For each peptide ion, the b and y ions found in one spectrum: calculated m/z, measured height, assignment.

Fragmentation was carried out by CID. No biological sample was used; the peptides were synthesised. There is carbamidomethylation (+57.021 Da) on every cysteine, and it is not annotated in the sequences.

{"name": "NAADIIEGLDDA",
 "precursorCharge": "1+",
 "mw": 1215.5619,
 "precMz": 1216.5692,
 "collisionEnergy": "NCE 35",
 "mass_to_charge": [372.151,485.235,490.214,598.320,619.257,727.362,732.341,784.384,845.425,897.468,960.452,1012.495,1031.489,1102.526,1127.521],
 "height": [60,60,30,270,220,370,370,220,40,939,80,579,90,20,999],
 "ion": ["b4","b5","y5","b6","y6","b7","y7","b8","y8","b9","y9","b10","y10","y11","b11"]}

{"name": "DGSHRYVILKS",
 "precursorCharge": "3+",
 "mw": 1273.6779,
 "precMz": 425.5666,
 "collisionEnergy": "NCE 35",
 "mass_to_charge": [173.056,199.077,234.145,260.088,277.128,347.229,358.659,397.147,408.193,439.777,460.313,464.735,508.306,521.277,551.822,553.248,559.381,580.333,585.325,716.311,722.445,815.379,928.464,1041.548],
 "height": [50,25,50,50,100,175,275,275,999,200,300,625,474,474,300,125,125,75,500,50,50,75,125,100],
 "ion": ["b2","b4^2","y2","b3","b5^2","y3","b6^2","b4","b7^2","y7^2","y4","b8^2","y8^2","b9^2","y9^2","b5","y5","y10^2","b10^2","b6","y6","b7","b8","b9"]}

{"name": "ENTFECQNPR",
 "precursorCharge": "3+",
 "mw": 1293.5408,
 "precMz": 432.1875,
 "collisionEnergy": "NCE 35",
 "mass_to_charge": [175.119,257.640,272.172,337.656,386.215,402.177,514.273,526.235],
 "height": [368,105,999,210,526,158,263,263],
 "ion": ["y1","y4^2","y2","y5^2","y3","y6^2","y4","y8^2"]}

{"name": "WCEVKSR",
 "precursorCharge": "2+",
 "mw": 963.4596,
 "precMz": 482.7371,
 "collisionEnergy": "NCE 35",
 "mass_to_charge": [175.119,245.161,262.151,309.682,347.117,389.697,390.246,395.681,476.160,489.314,575.228,618.357,703.323,778.388,790.355],
 "height": [70,30,230,20,330,270,280,40,80,250,90,999,10,260,150],
 "ion": ["y1","y4^2","y2","y5^2","b2","y6^2","y3","b6^2","b3","y4","b4","y5","b5","y6","b6"]}

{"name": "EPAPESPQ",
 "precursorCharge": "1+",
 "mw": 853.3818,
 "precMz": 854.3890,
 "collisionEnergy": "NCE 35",
 "mass_to_charge": [244.129,298.140,331.161,395.193,524.235,557.257,611.267,628.294,708.320,725.346],
 "height": [160,50,190,10,20,999,270,210,30,10],
 "ion": ["y2","b3","y3","b4","b5","y5","b6","y6","b7","y7"]}

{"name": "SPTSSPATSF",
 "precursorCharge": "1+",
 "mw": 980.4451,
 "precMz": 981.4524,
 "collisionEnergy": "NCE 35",
 "mass_to_charge": [373.172,425.203,460.204,522.256,609.288,628.294,696.320,729.341,797.368,816.373,894.420],
 "height": [20,10,100,999,170,110,50,170,50,180,30],
 "ion": ["b4","y4","b5","y5","y6","b7","y7","b8","y8","b9","y9"]}

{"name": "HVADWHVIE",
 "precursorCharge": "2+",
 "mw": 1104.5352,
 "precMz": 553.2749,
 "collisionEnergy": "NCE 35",
 "mass_to_charge": [237.135,249.140,261.145,308.172,360.213,373.672,423.199,435.211,479.748,484.745,497.272,609.278,683.351,746.337,798.378,845.405,869.415,968.484],
 "height": [130,10,90,10,130,539,999,20,509,150,50,70,130,110,10,230,230,30],
 "ion": ["b2","y4^2","y2","b3","y3","b6^2","b4","y7^2","b8^2","y8^2","y4","b5","y5","b6","y6","b7","y7","y8"]}

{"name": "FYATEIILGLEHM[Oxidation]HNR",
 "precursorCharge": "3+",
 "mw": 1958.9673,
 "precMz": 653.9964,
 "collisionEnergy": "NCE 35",
 "mass_to_charge": [311.139,382.176,505.235,561.777,612.266,618.319,674.861,739.383,767.884,789.906,825.425,839.358,906.957],
 "height": [90,20,50,20,10,50,70,80,20,240,999,10,90],
 "ion": ["b2","b3","y8^2","y9^2","b5","y10^2","y11^2","y12^2","b13^2","y13^2","y14^2","y6","y15^2"]}